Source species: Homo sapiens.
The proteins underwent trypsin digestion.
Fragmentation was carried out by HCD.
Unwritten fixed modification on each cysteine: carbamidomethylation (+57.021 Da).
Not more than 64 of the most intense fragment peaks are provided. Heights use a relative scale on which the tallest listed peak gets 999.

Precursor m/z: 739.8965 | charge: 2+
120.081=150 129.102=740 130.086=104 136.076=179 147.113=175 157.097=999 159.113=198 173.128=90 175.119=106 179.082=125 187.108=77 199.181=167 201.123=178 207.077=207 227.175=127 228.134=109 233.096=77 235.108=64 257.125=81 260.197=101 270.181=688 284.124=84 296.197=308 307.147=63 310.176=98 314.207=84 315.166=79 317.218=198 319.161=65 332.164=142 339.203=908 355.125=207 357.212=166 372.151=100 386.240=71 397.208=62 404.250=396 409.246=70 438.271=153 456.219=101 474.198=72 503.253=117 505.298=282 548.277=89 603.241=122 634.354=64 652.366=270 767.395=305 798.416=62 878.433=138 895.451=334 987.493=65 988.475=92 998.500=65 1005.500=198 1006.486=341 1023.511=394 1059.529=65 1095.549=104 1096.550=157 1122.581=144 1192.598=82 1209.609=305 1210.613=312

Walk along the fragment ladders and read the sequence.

A neutral mass of 1477.778 Da follows from the precursor at m/z 739.8965 with charge 2+.

y series, C-terminal residue first, counted from water plus a proton (19.018):
y1 147.113: +128.095 = K
y2 260.197: +113.084 = L/I
y3 317.218: +57.021 = G
y4 404.250: +87.032 = S
y5 505.298: +101.048 = T
y6 652.366: +147.068 = F
y7 767.395: +115.029 = D
y8 895.451: +128.056 = Q
y9 1023.511: +128.060 = Q
y10 1122.581: +99.070 = V
y11 1209.609: +87.028 = S
Intact peptide (MH+) less the final y ion: 269.18 = a gap (could be L/I + R, in either order)

Here is the b series, read from the N-terminus and starting from a proton (1.007):
b ion 157.097: +156.090 = a gap (could be R, or G + V, in either order)
b ion 270.181: +113.084 = L/I
b ion 357.212: +87.031 = S

Putting the steps together: <156.090>LSVQQDFTSGLK. This is not a full sequence. Any L could be I.

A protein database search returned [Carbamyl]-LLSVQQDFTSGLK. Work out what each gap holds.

Gap 156.090 -> [Carbamyl]-L (156.090)
The whole peptide comes to 1477.778 Da, against 1477.778 measured.

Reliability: secure, 99%
Fragment ions:
ion	m/z
y1	147.113
y2	260.197
y3	317.218
y4	404.250
y5	505.298
y6	652.366
y7	767.395
y8	895.451
y9	1023.511
y10	1122.581
y11	1209.609
b1	157.097
b2	270.181
b3	357.212
y1-NH3	130.086
y4-H2O	386.240
y6-H2O	634.354
y8-NH3	878.433
y9-H2O	1005.500
y9-NH3	1006.486
y9-H2O 2+	503.253
b3-H2O	339.203
b4-H2O	438.271
a1	129.102
int. SV-CO	159.113
int. LS-CO	173.128
int. SV	187.108
int. LS	201.123
int. VQ	228.134
int. QQ	257.125
int. SVQ	315.166
int. QQD	372.151
F immonium	120.081
y11 isotope	1210.613